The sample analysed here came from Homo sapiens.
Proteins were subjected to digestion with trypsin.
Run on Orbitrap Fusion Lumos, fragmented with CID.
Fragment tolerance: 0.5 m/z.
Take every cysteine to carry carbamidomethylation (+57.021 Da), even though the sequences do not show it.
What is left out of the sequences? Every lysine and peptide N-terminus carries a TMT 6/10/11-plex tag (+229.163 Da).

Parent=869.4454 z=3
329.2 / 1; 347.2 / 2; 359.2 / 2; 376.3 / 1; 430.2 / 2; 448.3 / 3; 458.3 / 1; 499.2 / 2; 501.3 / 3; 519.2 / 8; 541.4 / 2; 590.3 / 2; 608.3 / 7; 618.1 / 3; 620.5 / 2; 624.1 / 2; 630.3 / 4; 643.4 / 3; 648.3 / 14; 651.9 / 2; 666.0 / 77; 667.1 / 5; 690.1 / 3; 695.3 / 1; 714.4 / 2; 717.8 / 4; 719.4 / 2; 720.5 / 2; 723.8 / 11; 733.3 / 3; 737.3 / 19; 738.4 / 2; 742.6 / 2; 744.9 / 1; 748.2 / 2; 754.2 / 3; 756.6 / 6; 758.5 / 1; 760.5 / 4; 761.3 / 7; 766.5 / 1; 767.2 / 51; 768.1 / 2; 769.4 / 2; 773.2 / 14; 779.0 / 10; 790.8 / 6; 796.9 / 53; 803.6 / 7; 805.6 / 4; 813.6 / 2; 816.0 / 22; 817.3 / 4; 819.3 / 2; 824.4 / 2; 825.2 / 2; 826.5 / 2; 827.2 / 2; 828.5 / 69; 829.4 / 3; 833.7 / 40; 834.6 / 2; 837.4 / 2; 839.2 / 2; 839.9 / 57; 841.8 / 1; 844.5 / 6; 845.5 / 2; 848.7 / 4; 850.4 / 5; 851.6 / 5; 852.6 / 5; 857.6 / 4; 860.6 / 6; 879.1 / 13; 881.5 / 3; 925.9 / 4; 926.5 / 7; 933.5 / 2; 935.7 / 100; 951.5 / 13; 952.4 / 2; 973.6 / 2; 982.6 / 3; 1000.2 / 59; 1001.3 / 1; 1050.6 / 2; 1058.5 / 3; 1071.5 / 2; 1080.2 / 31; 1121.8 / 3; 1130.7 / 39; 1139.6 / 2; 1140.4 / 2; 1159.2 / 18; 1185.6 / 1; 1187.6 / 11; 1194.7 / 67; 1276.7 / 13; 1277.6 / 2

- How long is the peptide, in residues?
  The peptide has 20 residues.

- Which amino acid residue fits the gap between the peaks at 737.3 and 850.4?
  The distance between the peaks is 113.1, which fits the residue mass of leucine or isoleucine (L/I), 113.1.

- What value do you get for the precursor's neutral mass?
  The neutral mass is 2605.314 Da, from (m/z − 1.00728) × 3.

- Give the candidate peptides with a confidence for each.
  VEGQLGCKPEVTIECTGAEA [secure]

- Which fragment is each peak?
  448.3: y5
608.3: y6
643.4: b4
666.0: b8 2+
719.4: y7-H2O
737.3: y7
738.4: y7 13C
756.6: b5
779.0: b10 2+
813.6: b6
828.5: b11 2+
850.4: y8
879.1: b12 2+
935.7: b13 2+
951.5: y9
952.4: y9 13C
982.6: y16 2+
1000.2: b14 2+
1050.6: y10
1080.2: b15 2+
1130.7: b16 2+
1139.6: y19 2+
1159.2: b17 2+
1194.7: b18 2+
1276.7: y12
1277.6: y12 13C

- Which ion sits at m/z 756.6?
  m/z: 756.6 | Ion: b5 | Description: the first 5 residues (VEGQL), charge 1+

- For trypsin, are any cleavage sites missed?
  No missed cleavages.

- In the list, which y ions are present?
  y5, y6, y7, y8, y9, y10, y12, y16 and y19.

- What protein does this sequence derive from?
  Sorbitol dehydrogenase (SORD, Q00796), residues 236 to 255.